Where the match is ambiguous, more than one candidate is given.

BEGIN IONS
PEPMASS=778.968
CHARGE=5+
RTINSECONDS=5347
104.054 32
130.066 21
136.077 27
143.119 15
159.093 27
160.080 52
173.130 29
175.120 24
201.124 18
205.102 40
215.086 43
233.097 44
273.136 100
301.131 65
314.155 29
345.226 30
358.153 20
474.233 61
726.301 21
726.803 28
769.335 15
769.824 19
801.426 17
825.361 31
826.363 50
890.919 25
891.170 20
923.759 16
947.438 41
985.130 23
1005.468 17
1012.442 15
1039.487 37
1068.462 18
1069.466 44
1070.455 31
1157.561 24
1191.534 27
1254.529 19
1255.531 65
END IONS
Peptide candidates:
1. MTVADGTVYIAQQM(+15.99)HFHWGGASSEISGSEHTVDGIR | 60%
Observed mass: 3889.804 Da
Matched peaks: Imm-M 104.05 | Imm-Y 136.08 | Imm-W 159.09 | y1 175.12 | a2 205.10 | b2-18 215.09 | b2 233.10 | int WGG 301.13 | b3-18 314.16 | y3 345.23 | y25^3 923.76 | y26^3 947.44 | y27^3 985.13 | y28^3 1039.49 | y11 1157.56

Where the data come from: Species of origin: Homo sapiens. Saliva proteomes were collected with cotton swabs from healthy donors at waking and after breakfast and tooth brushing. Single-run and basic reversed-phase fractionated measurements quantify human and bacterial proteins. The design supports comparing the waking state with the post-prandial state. Enzyme used for proteolysis: trypsin. The fragments were produced by HCD.